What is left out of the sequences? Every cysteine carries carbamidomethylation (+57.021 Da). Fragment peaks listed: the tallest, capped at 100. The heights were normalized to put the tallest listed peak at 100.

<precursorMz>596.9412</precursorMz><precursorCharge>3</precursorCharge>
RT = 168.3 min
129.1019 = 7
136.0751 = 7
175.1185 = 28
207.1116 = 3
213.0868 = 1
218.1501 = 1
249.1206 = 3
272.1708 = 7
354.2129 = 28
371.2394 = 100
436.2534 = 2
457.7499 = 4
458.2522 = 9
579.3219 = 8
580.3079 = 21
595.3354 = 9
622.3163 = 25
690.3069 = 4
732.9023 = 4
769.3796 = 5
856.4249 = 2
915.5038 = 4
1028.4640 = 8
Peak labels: y2 +AK at 218.1501 | y4 +AF at 436.2534 | y6 +GE at 622.3163 | y7 +F at 769.3796 | y8 +S at 856.4249 | y10 +GD at 1028.4640 | y1-H2O at 129.1019
Candidates:
1) STGEVMGVGDSFGEAFAK (probable)
Mods: none | Calculated monoisotopic mass: 1787.8036 Da | Error: -1.0 ppm | Matched intensity: 17% | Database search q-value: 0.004 | Taxon: Pseudomonas putida | Stretches of unproven order: S1-V8, G9-D10, G13-E14, A15-F16, A17-K18

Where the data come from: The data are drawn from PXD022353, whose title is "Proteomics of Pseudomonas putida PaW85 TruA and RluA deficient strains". Material from Pseudomonas putida KT2440 was analysed. The enzyme used for digestion was trypsin. Spectrometer: LTQ Orbitrap XL.